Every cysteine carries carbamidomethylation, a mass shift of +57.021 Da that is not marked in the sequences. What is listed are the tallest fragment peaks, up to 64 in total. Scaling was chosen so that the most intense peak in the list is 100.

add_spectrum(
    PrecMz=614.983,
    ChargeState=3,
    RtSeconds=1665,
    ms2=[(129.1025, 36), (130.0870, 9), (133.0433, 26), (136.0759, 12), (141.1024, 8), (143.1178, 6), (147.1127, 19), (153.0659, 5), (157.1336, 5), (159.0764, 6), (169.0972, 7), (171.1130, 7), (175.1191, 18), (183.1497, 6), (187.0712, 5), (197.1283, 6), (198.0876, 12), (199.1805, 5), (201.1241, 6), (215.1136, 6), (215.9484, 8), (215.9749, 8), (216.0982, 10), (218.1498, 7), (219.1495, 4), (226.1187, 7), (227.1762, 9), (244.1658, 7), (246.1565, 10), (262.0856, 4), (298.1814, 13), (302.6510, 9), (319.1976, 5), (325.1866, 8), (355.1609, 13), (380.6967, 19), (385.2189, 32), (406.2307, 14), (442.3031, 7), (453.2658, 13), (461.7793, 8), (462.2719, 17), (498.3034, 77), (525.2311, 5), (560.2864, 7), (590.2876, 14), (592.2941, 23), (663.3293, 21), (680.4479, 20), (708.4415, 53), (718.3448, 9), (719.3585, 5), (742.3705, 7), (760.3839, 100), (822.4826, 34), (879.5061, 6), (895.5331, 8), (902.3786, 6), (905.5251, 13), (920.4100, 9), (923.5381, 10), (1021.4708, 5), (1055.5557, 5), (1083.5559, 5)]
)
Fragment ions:
ion	m/z
y1	147.1127
y2	218.1498
y3	319.1976
y4	406.2307
y6	592.2941
y7	663.3293
y8	760.3839
y8^2	380.6967
y9	920.4100
y10	1021.4708
b3	385.2189
b4	498.3034
b5^2	298.1814
b6	708.4415
b7	822.4826
b8	923.5381
b8^2	462.2719
b9	1083.5559
b13^2	719.3585
y1-18	129.1025
y1-17	130.0870
y2-17	201.1241
y8-18	742.3705
b8-18	905.5251
b8-18^2	453.2658
a6	680.4479
a8	895.5331
internal PA-28	141.1024
internal GE-28	159.0764
internal PA	169.0972
internal GE	187.0712
internal NT-18	198.0876
internal NT	216.0982
internal PAG	226.1187
internal TC	262.0856
internal PLN	325.1866
internal PAGE	355.1609
imm C(cam)	133.0433
Interpretation: RLDLPLNTCPAGESTAK
Match confidence: 0.99
Formula: C77H131N23O27S
Calculated mass: 1841.9305 Da
Intensity explained: 78%
Protein: Beta-ureidopropionase (EmuJ_000482700, A0A068XZC7)
Residues: 32-48
Species: Echinococcus multilocularis

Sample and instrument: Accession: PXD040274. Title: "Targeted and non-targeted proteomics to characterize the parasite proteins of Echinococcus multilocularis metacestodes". Material from Echinococcus multilocularis was analysed. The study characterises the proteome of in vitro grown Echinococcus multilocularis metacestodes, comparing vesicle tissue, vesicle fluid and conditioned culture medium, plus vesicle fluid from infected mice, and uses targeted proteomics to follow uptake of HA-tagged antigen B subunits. Sample conditions: material: metacestode vesicle tissue; method: nanoLC C18, Q Exactive, data-dependent label-free. The peptides come from proteins digested with trypsin. Ion dissociation was performed by HCD.